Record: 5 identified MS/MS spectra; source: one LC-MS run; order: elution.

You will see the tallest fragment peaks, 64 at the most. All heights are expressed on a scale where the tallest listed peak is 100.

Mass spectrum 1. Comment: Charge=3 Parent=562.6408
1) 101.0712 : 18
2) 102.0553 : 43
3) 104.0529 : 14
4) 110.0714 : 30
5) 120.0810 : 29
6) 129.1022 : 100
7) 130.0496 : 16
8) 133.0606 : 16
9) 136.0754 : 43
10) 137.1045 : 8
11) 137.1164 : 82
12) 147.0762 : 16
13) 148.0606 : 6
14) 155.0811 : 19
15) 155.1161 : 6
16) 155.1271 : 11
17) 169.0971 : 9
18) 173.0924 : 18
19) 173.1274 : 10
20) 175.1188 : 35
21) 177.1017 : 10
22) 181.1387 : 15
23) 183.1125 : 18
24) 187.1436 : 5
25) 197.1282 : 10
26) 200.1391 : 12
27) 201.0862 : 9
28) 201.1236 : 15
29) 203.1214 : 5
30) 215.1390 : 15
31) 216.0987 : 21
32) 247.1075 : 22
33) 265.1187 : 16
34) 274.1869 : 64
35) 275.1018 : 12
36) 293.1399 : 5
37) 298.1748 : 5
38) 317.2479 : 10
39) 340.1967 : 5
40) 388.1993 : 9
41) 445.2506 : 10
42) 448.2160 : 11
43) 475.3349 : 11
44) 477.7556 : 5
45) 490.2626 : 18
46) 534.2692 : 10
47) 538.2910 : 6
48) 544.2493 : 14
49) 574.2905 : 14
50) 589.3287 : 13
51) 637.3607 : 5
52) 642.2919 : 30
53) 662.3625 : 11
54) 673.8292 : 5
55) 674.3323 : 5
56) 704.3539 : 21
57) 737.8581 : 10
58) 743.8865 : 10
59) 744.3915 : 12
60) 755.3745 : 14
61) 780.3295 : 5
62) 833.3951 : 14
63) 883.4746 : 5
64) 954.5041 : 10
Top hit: KAYGQALAKLGHASDR, 0.99
Molecular formula: C73H120N24O22; Monoisotopic mass: 1684.9009 Da; Precursor neutral mass: 1684.901 Da
Peaks accounted for:
1) 101.0712 : 18 "immonium Q"
2) 102.0553 : 43 "?"
3) 104.0529 : 14 "?"
4) 110.0714 : 30 "immonium H"
5) 120.0810 : 29 "?"
6) 129.1022 : 100 "?"
7) 130.0496 : 16 "?"
8) 133.0606 : 16 "?"
9) 136.0754 : 43 "immonium Y"
10) 137.1045 : 8 "?"
11) 137.1164 : 82 "?"
12) 147.0762 : 16 "?"
13) 148.0606 : 6 "?"
14) 155.0811 : 19 "?"
15) 155.1161 : 6 "?"
16) 155.1271 : 11 "?"
17) 169.0971 : 9 "?"
18) 173.0924 : 18 "?"
19) 173.1274 : 10 "?"
20) 175.1188 : 35 "y1"
21) 177.1017 : 10 "?"
22) 181.1387 : 15 "?"
23) 183.1125 : 18 "b2-NH3"
24) 187.1436 : 5 "?"
25) 197.1282 : 10 "?"
26) 200.1391 : 12 "b2"
27) 201.0862 : 9 "?"
28) 201.1236 : 15 "?"
29) 203.1214 : 5 "?"
30) 215.1390 : 15 "?"
31) 216.0987 : 21 "y4-NH3++"
32) 247.1075 : 22 "?"
33) 265.1187 : 16 "?"
34) 274.1869 : 64 "?"
35) 275.1018 : 12 "?"
36) 293.1399 : 5 "y5++"
37) 298.1748 : 5 "?"
38) 317.2479 : 10 "?"
39) 340.1967 : 5 "?"
40) 388.1993 : 9 "?"
41) 445.2506 : 10 "?"
42) 448.2160 : 11 "y4"
43) 475.3349 : 11 "?"
44) 477.7556 : 5 "y9++"
45) 490.2626 : 18 "?"
46) 534.2692 : 10 "?"
47) 538.2910 : 6 "?"
48) 544.2493 : 14 "?"
49) 574.2905 : 14 "?"
50) 589.3287 : 13 "?"
51) 637.3607 : 5 "?"
52) 642.2919 : 30 "y6"
53) 662.3625 : 11 "y13++"
54) 673.8292 : 5 "?"
55) 674.3323 : 5 "?"
56) 704.3539 : 21 "?"
57) 737.8581 : 10 "?"
58) 743.8865 : 10 "y14++"
59) 744.3915 : 12 "y14++ isotope"
60) 755.3745 : 14 "y7"
61) 780.3295 : 5 "?"
62) 833.3951 : 14 "?"
63) 883.4746 : 5 "y8"
64) 954.5041 : 10 "y9"

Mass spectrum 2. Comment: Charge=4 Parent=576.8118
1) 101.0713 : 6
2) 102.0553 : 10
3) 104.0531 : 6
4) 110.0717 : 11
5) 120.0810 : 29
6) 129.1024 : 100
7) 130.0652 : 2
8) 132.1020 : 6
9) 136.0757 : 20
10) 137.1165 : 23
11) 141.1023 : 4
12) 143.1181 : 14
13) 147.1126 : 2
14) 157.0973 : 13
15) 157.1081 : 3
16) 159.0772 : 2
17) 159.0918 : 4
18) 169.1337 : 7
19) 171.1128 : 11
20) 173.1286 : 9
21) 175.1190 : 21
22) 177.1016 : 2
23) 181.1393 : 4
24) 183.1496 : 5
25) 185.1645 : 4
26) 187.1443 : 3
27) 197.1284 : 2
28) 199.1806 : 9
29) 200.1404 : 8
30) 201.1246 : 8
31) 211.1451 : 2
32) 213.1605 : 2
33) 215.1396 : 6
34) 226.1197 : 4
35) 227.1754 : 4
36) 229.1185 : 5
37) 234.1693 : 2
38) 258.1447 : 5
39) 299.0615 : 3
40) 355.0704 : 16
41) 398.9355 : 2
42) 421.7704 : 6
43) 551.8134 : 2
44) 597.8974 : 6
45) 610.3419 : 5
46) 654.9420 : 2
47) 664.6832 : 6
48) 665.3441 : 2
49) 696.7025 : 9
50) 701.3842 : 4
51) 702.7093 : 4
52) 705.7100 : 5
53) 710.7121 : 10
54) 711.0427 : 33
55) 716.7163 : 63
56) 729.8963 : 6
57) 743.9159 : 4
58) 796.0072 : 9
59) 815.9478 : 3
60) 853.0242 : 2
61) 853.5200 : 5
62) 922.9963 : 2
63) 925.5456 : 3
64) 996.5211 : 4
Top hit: GVGFDRTLGGLEMELRLRER, 0.90
Molecular formula: C98H166N32O30S; Monoisotopic mass: 2303.2168 Da; Precursor neutral mass: 2303.218 Da
Peaks accounted for:
1) 101.0713 : 6 "?"
2) 102.0553 : 10 "immonium E"
3) 104.0531 : 6 "immonium M"
4) 110.0717 : 11 "?"
5) 120.0810 : 29 "immonium F"
6) 129.1024 : 100 "a2"
7) 130.0652 : 2 "?"
8) 132.1020 : 6 "?"
9) 136.0757 : 20 "?"
10) 137.1165 : 23 "?"
11) 141.1023 : 4 "?"
12) 143.1181 : 14 "int LG-CO"
13) 147.1126 : 2 "?"
14) 157.0973 : 13 "b2"
15) 157.1081 : 3 "y1-H2O"
16) 159.0772 : 2 "?"
17) 159.0918 : 4 "?"
18) 169.1337 : 7 "?"
19) 171.1128 : 11 "int LG"
20) 173.1286 : 9 "?"
21) 175.1190 : 21 "y1"
22) 177.1016 : 2 "?"
23) 181.1393 : 4 "?"
24) 183.1496 : 5 "?"
25) 185.1645 : 4 "?"
26) 187.1443 : 3 "int TL-CO"
27) 197.1284 : 2 "int TL-H2O"
28) 199.1806 : 9 "?"
29) 200.1404 : 8 "?"
30) 201.1246 : 8 "?"
31) 211.1451 : 2 "?"
32) 213.1605 : 2 "?"
33) 215.1396 : 6 "int TL"
34) 226.1197 : 4 "?"
35) 227.1754 : 4 "?"
36) 229.1185 : 5 "?"
37) 234.1693 : 2 "?"
38) 258.1447 : 5 "?"
39) 299.0615 : 3 "?"
40) 355.0704 : 16 "?"
41) 398.9355 : 2 "?"
42) 421.7704 : 6 "y6++"
43) 551.8134 : 2 "y8++"
44) 597.8974 : 6 "?"
45) 610.3419 : 5 "y15+++"
46) 654.9420 : 2 "?"
47) 664.6832 : 6 "?"
48) 665.3441 : 2 "?"
49) 696.7025 : 9 "?"
50) 701.3842 : 4 "y11++"
51) 702.7093 : 4 "?"
52) 705.7100 : 5 "?"
53) 710.7121 : 10 "b19+++"
54) 711.0427 : 33 "?"
55) 716.7163 : 63 "y18+++"
56) 729.8963 : 6 "y12++"
57) 743.9159 : 4 "?"
58) 796.0072 : 9 "?"
59) 815.9478 : 3 "?"
60) 853.0242 : 2 "?"
61) 853.5200 : 5 "?"
62) 922.9963 : 2 "b17++"
63) 925.5456 : 3 "?"
64) 996.5211 : 4 "?"

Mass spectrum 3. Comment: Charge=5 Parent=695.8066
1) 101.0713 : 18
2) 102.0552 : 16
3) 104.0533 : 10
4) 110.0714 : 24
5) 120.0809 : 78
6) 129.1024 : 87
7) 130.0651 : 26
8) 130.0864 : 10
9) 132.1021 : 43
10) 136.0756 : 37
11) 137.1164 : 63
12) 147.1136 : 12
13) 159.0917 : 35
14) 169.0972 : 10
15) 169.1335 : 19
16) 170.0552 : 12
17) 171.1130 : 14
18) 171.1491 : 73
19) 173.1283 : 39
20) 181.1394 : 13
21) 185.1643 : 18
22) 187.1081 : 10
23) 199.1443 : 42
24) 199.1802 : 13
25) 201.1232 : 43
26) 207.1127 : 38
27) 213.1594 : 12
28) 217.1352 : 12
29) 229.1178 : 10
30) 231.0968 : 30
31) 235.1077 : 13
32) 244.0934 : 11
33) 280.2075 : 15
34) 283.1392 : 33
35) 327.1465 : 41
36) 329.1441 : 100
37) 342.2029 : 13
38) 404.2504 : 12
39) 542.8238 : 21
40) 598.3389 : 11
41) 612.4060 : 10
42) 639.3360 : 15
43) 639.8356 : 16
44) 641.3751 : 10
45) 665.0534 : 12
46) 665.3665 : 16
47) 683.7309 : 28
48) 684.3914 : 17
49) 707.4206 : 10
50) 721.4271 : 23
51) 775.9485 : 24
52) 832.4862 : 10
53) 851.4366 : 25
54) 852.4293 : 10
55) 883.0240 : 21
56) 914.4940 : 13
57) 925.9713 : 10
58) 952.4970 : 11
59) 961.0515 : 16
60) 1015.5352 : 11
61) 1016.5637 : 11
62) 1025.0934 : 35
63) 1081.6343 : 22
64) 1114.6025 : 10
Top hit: VVLKSKDDQVTVIGAGVTLHEALAAAELLKKEK selected as M+1, 0.90
Molecular formula: C155H269N41O48; Monoisotopic mass: 3472.9869 Da; Precursor neutral mass: 3473.997 Da (M+1 peak)
Peaks accounted for:
1) 101.0713 : 18 "immonium Q"
2) 102.0552 : 16 "immonium E"
3) 104.0533 : 10 "?"
4) 110.0714 : 24 "immonium H"
5) 120.0809 : 78 "?"
6) 129.1024 : 87 "y1-H2O"
7) 130.0651 : 26 "?"
8) 130.0864 : 10 "y1-NH3"
9) 132.1021 : 43 "?"
10) 136.0756 : 37 "?"
11) 137.1164 : 63 "?"
12) 147.1136 : 12 "y1"
13) 159.0917 : 35 "?"
14) 169.0972 : 10 "?"
15) 169.1335 : 19 "?"
16) 170.0552 : 12 "?"
17) 171.1130 : 14 "?"
18) 171.1491 : 73 "a2"
19) 173.1283 : 39 "?"
20) 181.1394 : 13 "?"
21) 185.1643 : 18 "?"
22) 187.1081 : 10 "?"
23) 199.1443 : 42 "b2"
24) 199.1802 : 13 "?"
25) 201.1232 : 43 "?"
26) 207.1127 : 38 "?"
27) 213.1594 : 12 "?"
28) 217.1352 : 12 "?"
29) 229.1178 : 10 "?"
30) 231.0968 : 30 "?"
31) 235.1077 : 13 "?"
32) 244.0934 : 11 "?"
33) 280.2075 : 15 "?"
34) 283.1392 : 33 "?"
35) 327.1465 : 41 "?"
36) 329.1441 : 100 "?"
37) 342.2029 : 13 "?"
38) 404.2504 : 12 "y3"
39) 542.8238 : 21 "?"
40) 598.3389 : 11 "b11-H2O++"
41) 612.4060 : 10 "?"
42) 639.3360 : 15 "?"
43) 639.8356 : 16 "?"
44) 641.3751 : 10 "?"
45) 665.0534 : 12 "?"
46) 665.3665 : 16 "?"
47) 683.7309 : 28 "y20+++"
48) 684.3914 : 17 "?"
49) 707.4206 : 10 "y13++"
50) 721.4271 : 23 "y21+++"
51) 775.9485 : 24 "y14++"
52) 832.4862 : 10 "y15++"
53) 851.4366 : 25 "?"
54) 852.4293 : 10 "?"
55) 883.0240 : 21 "y16++"
56) 914.4940 : 13 "?"
57) 925.9713 : 10 "?"
58) 952.4970 : 11 "?"
59) 961.0515 : 16 "y18++"
60) 1015.5352 : 11 "?"
61) 1016.5637 : 11 "y20-NH3++"
62) 1025.0934 : 35 "y20++"
63) 1081.6343 : 22 "y21++"
64) 1114.6025 : 10 "?"

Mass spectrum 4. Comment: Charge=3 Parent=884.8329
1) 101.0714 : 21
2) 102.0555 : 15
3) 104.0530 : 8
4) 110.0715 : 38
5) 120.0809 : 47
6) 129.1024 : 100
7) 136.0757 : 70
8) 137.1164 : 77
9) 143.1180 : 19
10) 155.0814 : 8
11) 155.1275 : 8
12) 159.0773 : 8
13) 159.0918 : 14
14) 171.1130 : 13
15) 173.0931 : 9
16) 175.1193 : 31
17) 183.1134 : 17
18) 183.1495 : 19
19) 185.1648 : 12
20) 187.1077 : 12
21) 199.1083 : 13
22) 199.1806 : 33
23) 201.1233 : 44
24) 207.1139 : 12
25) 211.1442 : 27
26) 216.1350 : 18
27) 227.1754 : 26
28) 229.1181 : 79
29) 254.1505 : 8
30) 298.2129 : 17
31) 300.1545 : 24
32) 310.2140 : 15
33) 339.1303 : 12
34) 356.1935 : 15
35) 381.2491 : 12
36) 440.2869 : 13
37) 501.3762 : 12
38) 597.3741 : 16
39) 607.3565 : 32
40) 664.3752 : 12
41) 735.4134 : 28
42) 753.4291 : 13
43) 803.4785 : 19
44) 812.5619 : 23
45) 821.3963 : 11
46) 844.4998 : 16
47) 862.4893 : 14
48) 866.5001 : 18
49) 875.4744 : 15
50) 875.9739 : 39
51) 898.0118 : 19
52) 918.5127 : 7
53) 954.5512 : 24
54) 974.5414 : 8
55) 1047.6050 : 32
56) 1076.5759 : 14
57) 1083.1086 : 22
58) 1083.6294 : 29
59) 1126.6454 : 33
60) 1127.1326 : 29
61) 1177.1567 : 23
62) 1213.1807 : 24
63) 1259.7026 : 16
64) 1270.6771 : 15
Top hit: IDATSASVLASRFDVSGYPTIKILK, 0.90
Molecular formula: C120H198N30O37; Monoisotopic mass: 2651.4534 Da; Precursor neutral mass: 2651.477 Da
Peaks accounted for:
1) 101.0714 : 21 "?"
2) 102.0555 : 15 "?"
3) 104.0530 : 8 "?"
4) 110.0715 : 38 "?"
5) 120.0809 : 47 "immonium F"
6) 129.1024 : 100 "y1-H2O"
7) 136.0757 : 70 "immonium Y"
8) 137.1164 : 77 "?"
9) 143.1180 : 19 "?"
10) 155.0814 : 8 "?"
11) 155.1275 : 8 "?"
12) 159.0773 : 8 "?"
13) 159.0918 : 14 "?"
14) 171.1130 : 13 "?"
15) 173.0931 : 9 "?"
16) 175.1193 : 31 "?"
17) 183.1134 : 17 "?"
18) 183.1495 : 19 "?"
19) 185.1648 : 12 "?"
20) 187.1077 : 12 "?"
21) 199.1083 : 13 "?"
22) 199.1806 : 33 "?"
23) 201.1233 : 44 "a2"
24) 207.1139 : 12 "?"
25) 211.1442 : 27 "?"
26) 216.1350 : 18 "?"
27) 227.1754 : 26 "?"
28) 229.1181 : 79 "b2"
29) 254.1505 : 8 "?"
30) 298.2129 : 17 "?"
31) 300.1545 : 24 "b3"
32) 310.2140 : 15 "?"
33) 339.1303 : 12 "?"
34) 356.1935 : 15 "?"
35) 381.2491 : 12 "?"
36) 440.2869 : 13 "int PTIK"
37) 501.3762 : 12 "y4"
38) 597.3741 : 16 "?"
39) 607.3565 : 32 "?"
40) 664.3752 : 12 "?"
41) 735.4134 : 28 "?"
42) 753.4291 : 13 "?"
43) 803.4785 : 19 "?"
44) 812.5619 : 23 "y7"
45) 821.3963 : 11 "?"
46) 844.4998 : 16 "?"
47) 862.4893 : 14 "y15++"
48) 866.5001 : 18 "?"
49) 875.4744 : 15 "?"
50) 875.9739 : 39 "?"
51) 898.0118 : 19 "y16++"
52) 918.5127 : 7 "?"
53) 954.5512 : 24 "y17++"
54) 974.5414 : 8 "?"
55) 1047.6050 : 32 "y19++"
56) 1076.5759 : 14 "?"
57) 1083.1086 : 22 "y20++"
58) 1083.6294 : 29 "?"
59) 1126.6454 : 33 "y21++"
60) 1127.1326 : 29 "?"
61) 1177.1567 : 23 "y22++"
62) 1213.1807 : 24 "?"
63) 1259.7026 : 16 "?"
64) 1270.6771 : 15 "?"

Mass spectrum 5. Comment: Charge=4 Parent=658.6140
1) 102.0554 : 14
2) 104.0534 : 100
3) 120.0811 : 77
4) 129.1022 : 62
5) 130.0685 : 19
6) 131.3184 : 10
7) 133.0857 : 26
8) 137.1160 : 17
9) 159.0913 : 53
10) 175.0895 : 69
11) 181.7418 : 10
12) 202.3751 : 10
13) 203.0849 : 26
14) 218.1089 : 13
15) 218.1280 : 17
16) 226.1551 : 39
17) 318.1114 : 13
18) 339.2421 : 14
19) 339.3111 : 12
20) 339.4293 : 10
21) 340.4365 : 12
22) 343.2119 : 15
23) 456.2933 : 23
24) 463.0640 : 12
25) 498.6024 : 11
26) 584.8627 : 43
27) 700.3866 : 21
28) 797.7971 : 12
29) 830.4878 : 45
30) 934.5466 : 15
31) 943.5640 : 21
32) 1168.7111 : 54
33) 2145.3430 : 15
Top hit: MADFWLTEKDLIPKLFQVLAPR, 0.90
Molecular formula: C125H195N29O31S; Monoisotopic mass: 2630.4295 Da; Precursor neutral mass: 2630.427 Da
Peaks accounted for:
1) 102.0554 : 14 "immonium E"
2) 104.0534 : 100 "immonium M"
3) 120.0811 : 77 "immonium F"
4) 129.1022 : 62 "?"
5) 130.0685 : 19 "?"
6) 131.3184 : 10 "?"
7) 133.0857 : 26 "?"
8) 137.1160 : 17 "?"
9) 159.0913 : 53 "immonium W"
10) 175.0895 : 69 "a2"
11) 181.7418 : 10 "?"
12) 202.3751 : 10 "?"
13) 203.0849 : 26 "b2"
14) 218.1089 : 13 "?"
15) 218.1280 : 17 "?"
16) 226.1551 : 39 "int PK"
17) 318.1114 : 13 "b3"
18) 339.2421 : 14 "?"
19) 339.3111 : 12 "?"
20) 339.4293 : 10 "?"
21) 340.4365 : 12 "?"
22) 343.2119 : 15 "y3"
23) 456.2933 : 23 "y4"
24) 463.0640 : 12 "?"
25) 498.6024 : 11 "?"
26) 584.8627 : 43 "y10++"
27) 700.3866 : 21 "?"
28) 797.7971 : 12 "?"
29) 830.4878 : 45 "y7"
30) 934.5466 : 15 "y16++"
31) 943.5640 : 21 "y8"
32) 1168.7111 : 54 "y10"
33) 2145.3430 : 15 "?"

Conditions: The material is from Homo sapiens. Conditions of this sample: strain: MCF-7; material: cell lysate; method: SILAC, Q Exactive; silac pair: MCF-7 vs MCF-7 control. Proteolytic enzyme: trypsin. The data were collected using HCD fragmentation.